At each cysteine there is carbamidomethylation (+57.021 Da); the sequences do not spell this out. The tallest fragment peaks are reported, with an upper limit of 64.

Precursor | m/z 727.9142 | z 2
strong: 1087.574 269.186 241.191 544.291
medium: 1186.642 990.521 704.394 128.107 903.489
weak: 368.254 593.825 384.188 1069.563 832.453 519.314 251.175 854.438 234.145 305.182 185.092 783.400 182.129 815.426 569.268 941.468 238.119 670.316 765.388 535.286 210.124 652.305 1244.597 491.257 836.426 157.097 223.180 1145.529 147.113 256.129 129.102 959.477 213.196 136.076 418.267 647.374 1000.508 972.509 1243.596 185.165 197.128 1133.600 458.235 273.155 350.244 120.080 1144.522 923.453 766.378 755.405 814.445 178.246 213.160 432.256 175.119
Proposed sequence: (+42.01)-LLVPSAQGQTLASK
Chance of being right: 35%
Competing matches: (+42.01)-LIVPSAQGQTLASK 35%; another sequence or form 30%
I/L variants: identical fragment masses.
Peak assignments under the best match:
  128.107 a1
  129.102 y1-H2O
  147.113 y1
  157.097 PS-CO internal
  185.092 PS internal
  185.165 LV-CO internal
  197.128 VP internal
  213.160 LV internal
  234.145 y2
  238.119 PSA-H2O internal
  241.191 a2
  251.175 b2-H2O
  256.129 PSA internal
  269.186 b2
  305.182 y3
  350.244 b3-H2O
  368.254 b3
  384.188 PSAQ internal
  418.267 y4
  519.314 y5
  535.286 y11-H2O++
  544.291 y11++
  569.268 PSAQGQ internal
  593.825 y12++
  647.374 y6
  704.394 y7
  814.445 y8-H2O
  815.426 y8-NH3
  832.453 y8
  903.489 y9
  972.509 y10-H2O
  990.521 y10
  1069.563 y11-H2O
  1087.574 y11
  1186.642 y12

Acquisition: Material from Prevotella intermedia ATCC 25611 = DSM 20706 was analysed. Experimental condition: strain: ATCC 25611. The enzyme used for digestion was trypsin. Spectra were acquired on Orbitrap Fusion Lumos.